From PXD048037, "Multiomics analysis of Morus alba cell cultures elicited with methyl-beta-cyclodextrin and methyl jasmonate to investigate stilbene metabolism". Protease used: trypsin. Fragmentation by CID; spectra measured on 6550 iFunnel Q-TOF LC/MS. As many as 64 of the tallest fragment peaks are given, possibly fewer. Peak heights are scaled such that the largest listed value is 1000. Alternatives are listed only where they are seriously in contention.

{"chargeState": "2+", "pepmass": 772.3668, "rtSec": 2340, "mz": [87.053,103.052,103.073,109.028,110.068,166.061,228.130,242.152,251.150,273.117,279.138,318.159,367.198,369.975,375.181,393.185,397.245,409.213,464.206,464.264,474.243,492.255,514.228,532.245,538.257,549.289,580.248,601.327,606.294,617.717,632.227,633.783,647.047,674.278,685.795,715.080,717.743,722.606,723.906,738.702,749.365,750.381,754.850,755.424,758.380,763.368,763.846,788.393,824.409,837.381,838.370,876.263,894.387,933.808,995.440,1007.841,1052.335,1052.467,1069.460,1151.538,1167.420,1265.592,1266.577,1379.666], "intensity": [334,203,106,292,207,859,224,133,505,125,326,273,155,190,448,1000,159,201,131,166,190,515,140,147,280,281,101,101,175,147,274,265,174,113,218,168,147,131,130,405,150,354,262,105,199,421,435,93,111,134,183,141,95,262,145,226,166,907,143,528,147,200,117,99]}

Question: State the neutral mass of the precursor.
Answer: From (m/z − 1.00728) × 2 we get 1542.719 Da.

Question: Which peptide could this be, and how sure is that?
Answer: [Formyl]-HLNVGGTGAGGGESFR - 90%

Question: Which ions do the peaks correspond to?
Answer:
110.068,H immonium
166.061,b1
251.150,a2
273.117,internal-GGTG
279.138,b2
375.181,b3-H2O
393.185,b3
409.213,y3
474.243,b4-H2O
492.255,b4
532.245,b5-NH3
538.257,y4
606.294,b6
763.368,precursor-H2O 2+
763.846,precursor-NH3 2+
837.381,y9
995.440,y11
1052.467,y12
1151.538,y13
1265.592,y14

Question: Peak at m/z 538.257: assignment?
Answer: Peak m/z 538.257 -> y4: the last 4 residues (ESFR), charge 1+.

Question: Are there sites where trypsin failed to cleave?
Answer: No, none.

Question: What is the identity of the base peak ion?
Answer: m/z 393.185 is b3: the first 3 residues (HLN), charge 1+.

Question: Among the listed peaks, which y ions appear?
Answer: y3, y4, y9, y11, y12, y13 and y14.